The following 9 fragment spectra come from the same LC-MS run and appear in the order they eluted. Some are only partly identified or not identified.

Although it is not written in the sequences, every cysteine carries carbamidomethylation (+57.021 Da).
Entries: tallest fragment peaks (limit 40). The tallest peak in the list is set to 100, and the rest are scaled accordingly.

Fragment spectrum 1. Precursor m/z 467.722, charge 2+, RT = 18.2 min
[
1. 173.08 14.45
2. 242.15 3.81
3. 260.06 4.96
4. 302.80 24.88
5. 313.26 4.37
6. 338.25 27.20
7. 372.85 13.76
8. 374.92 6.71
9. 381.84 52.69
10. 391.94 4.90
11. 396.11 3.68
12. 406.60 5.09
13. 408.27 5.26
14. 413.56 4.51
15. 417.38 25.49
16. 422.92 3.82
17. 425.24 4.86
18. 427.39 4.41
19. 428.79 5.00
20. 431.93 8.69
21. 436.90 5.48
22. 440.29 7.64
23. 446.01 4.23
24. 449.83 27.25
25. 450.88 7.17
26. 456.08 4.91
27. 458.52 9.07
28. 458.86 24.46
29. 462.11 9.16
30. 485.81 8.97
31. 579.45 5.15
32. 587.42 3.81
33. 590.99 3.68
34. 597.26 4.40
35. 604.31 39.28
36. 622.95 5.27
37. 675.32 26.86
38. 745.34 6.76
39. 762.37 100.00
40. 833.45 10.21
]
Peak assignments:
338.25 → y2
604.31 → y4
302.80 → y4^2
675.32 → y5
762.37 → y6
381.84 → y6^2
833.45 → y7
417.38 → y7^2
173.08 → b2
260.06 → b3
597.26 → b6
745.34 → y6-NH3
372.85 → y6-H2O^2
242.15 → b3-H2O
313.26 → b4-H2O
440.29 → a5
458.86 → prec-H2O^2
Possible identities:
* TASAHEYR, 90%

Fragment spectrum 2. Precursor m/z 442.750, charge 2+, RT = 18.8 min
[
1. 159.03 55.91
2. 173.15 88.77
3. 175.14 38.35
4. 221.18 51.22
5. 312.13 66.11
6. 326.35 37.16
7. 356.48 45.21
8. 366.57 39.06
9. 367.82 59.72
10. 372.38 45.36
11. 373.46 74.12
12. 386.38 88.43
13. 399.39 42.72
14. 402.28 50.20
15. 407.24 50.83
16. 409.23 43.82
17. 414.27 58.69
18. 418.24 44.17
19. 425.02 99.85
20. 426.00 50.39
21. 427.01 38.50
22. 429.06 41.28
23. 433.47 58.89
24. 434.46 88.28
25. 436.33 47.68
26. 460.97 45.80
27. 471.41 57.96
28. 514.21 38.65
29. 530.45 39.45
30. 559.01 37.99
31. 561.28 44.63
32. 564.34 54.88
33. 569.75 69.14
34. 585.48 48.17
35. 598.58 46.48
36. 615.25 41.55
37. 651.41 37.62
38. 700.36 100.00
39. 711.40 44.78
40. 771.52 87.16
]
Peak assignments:
175.14 → y1
471.41 → y4
585.48 → y5
700.36 → y6
771.52 → y7
386.38 → y7^2
414.27 → b4
Possible identities:
* IADNPAKR, 85%
* other, 15%

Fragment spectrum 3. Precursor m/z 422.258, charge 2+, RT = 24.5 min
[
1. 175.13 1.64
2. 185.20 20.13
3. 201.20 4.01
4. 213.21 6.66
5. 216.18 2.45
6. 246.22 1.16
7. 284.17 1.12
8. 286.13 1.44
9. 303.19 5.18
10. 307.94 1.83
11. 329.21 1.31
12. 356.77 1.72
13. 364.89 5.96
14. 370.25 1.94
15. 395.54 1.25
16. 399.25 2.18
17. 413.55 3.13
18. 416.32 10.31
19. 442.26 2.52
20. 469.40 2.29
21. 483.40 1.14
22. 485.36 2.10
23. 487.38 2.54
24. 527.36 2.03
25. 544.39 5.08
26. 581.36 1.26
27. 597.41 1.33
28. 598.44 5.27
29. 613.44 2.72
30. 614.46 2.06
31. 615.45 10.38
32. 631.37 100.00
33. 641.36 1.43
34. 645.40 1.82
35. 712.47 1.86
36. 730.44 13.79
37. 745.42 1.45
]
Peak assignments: no assignments
Possible identities: unidentified

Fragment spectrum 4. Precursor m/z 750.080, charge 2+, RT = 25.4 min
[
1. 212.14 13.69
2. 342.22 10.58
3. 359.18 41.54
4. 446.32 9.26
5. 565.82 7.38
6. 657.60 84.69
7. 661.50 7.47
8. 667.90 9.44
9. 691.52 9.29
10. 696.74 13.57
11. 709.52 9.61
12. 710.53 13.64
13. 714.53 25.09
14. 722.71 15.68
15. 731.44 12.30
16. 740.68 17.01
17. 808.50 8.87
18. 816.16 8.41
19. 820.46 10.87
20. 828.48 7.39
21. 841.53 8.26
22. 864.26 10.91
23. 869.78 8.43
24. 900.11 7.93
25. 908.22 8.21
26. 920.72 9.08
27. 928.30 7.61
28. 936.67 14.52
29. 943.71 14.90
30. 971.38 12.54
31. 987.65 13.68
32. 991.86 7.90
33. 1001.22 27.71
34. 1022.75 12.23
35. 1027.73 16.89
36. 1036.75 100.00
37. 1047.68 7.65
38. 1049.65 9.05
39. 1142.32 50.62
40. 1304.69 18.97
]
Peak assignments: no assignments
Possible identities: no peptide assigned

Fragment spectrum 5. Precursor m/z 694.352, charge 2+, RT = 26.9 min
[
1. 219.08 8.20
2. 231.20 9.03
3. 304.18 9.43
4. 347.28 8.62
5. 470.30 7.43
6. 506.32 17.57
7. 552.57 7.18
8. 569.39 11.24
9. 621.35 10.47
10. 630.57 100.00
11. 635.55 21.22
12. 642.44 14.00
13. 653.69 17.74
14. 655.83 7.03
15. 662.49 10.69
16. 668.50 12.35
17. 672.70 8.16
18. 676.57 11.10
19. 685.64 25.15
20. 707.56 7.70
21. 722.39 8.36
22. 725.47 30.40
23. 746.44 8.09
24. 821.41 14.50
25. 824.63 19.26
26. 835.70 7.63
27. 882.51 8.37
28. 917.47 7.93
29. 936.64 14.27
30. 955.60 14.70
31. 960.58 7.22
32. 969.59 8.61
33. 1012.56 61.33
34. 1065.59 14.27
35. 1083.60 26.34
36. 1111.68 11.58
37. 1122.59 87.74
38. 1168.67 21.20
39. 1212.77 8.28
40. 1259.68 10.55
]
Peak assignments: no assignments
Possible identities: none found

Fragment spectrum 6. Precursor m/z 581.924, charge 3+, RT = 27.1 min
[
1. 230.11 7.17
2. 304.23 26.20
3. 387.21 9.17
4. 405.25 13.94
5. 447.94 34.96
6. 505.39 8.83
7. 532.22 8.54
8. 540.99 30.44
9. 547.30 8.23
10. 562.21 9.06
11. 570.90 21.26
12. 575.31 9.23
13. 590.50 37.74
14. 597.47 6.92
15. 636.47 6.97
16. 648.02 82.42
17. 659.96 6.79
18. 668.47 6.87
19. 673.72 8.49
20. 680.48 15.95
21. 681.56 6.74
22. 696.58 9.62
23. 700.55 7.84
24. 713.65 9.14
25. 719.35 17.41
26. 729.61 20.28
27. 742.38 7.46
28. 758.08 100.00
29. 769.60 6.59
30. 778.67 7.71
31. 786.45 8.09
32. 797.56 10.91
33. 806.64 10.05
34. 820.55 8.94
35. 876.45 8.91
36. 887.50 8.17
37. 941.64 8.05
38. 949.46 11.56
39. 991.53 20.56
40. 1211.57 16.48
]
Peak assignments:
304.23 → y2
575.31 → y5
447.94 → y7^2
505.39 → y8^2
540.99 → y9^2
590.50 → y10^2
648.02 → y11^2
729.61 → y12^2
758.08 → y13^2
230.11 → b2
876.45 → y7-H2O
547.30 → b5-H2O
532.22 → y9-NH3^2 or y9-H2O^2
Possible identities:
* DNGYDVADYRGVDER, 99%

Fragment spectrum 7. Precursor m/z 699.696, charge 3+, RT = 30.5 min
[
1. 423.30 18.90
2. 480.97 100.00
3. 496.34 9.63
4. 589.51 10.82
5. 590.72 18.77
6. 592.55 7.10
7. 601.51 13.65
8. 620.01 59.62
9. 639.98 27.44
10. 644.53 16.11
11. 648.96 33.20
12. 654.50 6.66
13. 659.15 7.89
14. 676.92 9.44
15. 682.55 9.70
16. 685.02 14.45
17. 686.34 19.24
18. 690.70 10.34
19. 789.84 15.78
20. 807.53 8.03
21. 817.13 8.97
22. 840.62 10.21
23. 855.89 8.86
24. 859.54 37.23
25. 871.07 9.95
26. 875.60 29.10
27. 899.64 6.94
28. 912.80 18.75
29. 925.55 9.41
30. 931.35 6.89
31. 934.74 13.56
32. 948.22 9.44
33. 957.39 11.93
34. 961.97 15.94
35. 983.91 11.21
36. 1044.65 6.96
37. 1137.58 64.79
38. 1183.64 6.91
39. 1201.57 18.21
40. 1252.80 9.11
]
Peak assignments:
423.30 → y8^2
480.97 → y9^2
620.01 → y11^2
807.53 → y14^2
590.72 → y15^3
859.54 → b7
1137.58 → b9
855.89 → b15^2
912.80 → b16^2
961.97 → b17^2
Possible identities:
* IVDRFLDYDDRTGSGIVR, 90%

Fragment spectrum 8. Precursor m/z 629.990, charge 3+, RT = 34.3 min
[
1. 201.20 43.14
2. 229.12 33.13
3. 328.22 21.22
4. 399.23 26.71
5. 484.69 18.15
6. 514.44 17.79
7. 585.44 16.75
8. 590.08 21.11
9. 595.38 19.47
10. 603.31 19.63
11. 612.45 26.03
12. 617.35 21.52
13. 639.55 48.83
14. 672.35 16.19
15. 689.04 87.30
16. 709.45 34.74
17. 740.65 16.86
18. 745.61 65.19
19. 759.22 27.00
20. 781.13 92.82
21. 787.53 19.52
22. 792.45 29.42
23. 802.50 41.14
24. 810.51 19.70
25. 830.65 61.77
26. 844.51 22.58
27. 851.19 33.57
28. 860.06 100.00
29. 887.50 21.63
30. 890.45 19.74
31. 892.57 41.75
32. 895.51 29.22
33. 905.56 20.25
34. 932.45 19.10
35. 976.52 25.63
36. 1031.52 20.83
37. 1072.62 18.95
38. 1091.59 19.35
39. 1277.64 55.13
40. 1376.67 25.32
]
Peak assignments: no assignments
Possible identities: no peptide assigned

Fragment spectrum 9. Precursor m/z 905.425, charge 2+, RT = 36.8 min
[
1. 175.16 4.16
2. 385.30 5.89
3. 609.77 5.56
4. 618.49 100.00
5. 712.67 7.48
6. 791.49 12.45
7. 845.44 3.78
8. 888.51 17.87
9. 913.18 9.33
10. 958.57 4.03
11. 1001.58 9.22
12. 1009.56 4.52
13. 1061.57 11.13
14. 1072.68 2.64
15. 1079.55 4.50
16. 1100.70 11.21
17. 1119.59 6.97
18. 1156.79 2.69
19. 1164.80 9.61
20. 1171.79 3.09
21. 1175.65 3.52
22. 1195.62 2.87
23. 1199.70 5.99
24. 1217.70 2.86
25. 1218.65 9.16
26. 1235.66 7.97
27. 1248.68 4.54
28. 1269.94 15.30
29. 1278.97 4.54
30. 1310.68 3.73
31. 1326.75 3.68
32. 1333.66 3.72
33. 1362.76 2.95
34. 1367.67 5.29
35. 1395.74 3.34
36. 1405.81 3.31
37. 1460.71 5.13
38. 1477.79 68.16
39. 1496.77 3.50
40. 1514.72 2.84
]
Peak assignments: no assignments
Possible identities: no reliable match

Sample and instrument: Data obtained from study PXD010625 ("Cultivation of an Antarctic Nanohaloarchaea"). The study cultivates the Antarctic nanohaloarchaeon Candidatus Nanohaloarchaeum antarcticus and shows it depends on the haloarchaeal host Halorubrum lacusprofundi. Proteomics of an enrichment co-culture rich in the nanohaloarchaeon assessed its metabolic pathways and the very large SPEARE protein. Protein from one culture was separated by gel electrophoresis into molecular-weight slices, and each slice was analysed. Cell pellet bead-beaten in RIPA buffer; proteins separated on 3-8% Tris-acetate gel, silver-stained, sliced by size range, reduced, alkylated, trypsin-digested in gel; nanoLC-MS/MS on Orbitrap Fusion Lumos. Conditions of this sample: run type: fraction series; organism: Candidatus Nanohaloarchaeum antarcticus with Halorubrum lacusprofundi (enrichment co-culture); material: cells (whole cell protein extract); extract: SDS-PAGE gel slice, in-gel trypsin digest; fraction: gel slice 52-95 kDa. The proteins were cleaved with trypsin. The experiment used Orbitrap Fusion Lumos as its mass spectrometer. Expect fragment mass errors of up to 0.5 m/z.